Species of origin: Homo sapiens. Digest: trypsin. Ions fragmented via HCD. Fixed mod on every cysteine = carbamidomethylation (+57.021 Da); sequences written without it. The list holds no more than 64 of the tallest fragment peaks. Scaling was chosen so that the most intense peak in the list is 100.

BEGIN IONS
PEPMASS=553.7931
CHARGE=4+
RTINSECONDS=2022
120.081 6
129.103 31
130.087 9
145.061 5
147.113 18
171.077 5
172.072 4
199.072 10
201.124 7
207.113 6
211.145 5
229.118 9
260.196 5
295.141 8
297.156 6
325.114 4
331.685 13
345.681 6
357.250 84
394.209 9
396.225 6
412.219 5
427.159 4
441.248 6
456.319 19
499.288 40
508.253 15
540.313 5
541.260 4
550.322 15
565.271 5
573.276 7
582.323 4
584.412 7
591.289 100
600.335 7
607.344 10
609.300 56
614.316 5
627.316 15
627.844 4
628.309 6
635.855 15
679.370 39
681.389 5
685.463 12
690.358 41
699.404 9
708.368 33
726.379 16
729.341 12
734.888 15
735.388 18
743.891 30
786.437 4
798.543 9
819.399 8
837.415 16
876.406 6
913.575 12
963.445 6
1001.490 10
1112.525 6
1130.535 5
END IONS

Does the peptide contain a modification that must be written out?
Negative.

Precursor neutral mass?
2211.143 Da = 4 × (m/z − 1.00728).

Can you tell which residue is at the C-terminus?
That is lysine (K).

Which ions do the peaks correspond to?
147.113 -> y1 +K, 260.196 -> y2 +L, 357.250 -> y3 +P, 456.319 -> y4 +V, 584.412 -> y5 +K, 685.463 -> y6 +T, 798.543 -> y7 +L, 913.575 -> y8 +D, 550.322 -> y10++ +GE, 607.344 -> y11++ +N, 635.855 -> y12++ +G, 679.370 -> y13++ +S, 743.891 -> y14++ +E, 412.219 -> b4, 627.316 -> b7 +GGT, 726.379 -> b8 +V, 129.103 -> y1-H2O, 130.087 -> y1-NH3, 734.888 -> y14-H2O++, 297.156 -> b3-H2O, 394.209 -> b4-H2O, 508.253 -> b6-H2O, 609.300 -> b7-H2O, 708.368 -> b8-H2O, 837.415 -> b9-H2O, 145.061 -> int(SG), 172.072 -> int(GN), 201.124 -> int(TV), 211.145 -> int(PL), 229.118 -> int(VE), 541.260 -> int(PGGTVE), 735.388 -> y14-H2O++ M+1

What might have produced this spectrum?
EGKPGGTVESGNGEDLTKVPLK
Match confidence: secure